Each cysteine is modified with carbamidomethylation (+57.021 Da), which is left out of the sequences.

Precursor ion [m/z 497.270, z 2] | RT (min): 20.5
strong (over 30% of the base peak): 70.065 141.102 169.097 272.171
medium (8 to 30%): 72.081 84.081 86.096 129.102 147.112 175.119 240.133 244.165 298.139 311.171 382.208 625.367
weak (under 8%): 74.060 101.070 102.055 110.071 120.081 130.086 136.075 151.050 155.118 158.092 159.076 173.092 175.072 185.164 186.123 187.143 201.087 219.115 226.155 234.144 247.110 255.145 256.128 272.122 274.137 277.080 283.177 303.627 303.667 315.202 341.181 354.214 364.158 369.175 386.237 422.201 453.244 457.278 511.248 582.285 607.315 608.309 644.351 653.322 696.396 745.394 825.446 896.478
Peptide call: PAEAPAAAAPK
Match probability: 90%
Alternative assignments: SSVIPEHPK 5%
Monoisotopic mass: 992.5291 Da
Bond coverage: 9 of 10
Order taken from the database: P5-A6
Annotation, assuming the first: P immonium = 70.065; K-NH3 immonium = 84.081; E immonium = 102.055; y1-H2O+ = 129.102; y1-NH3+ = 130.086; a2+ = 141.102; y1+ = 147.112; b2+ = 169.097; int(AE-CO) = 173.092; int(AE) = 201.087; y2-H2O+ = 226.155; int(APA) = 240.133; y2+ = 244.165; int(AEA) = 272.122; b3+ = 298.139; int(APAA) = 311.171; y3+ = 315.202; a4+ = 341.181; b4+ = 369.175; int(PAAAA) = 382.208; y4+ = 386.237; y5+ = 457.278; b7+ = 608.309; y7+ = 625.367; y8+ = 696.396; y9+ = 825.446; y10+ = 896.478

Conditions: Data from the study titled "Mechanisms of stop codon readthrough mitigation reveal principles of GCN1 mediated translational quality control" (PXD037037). The study's record names Caenorhabditis elegans and Homo sapiens. Enzyme used for proteolysis: trypsin. Instrument and fragmentation method: Q Exactive HF, HCD.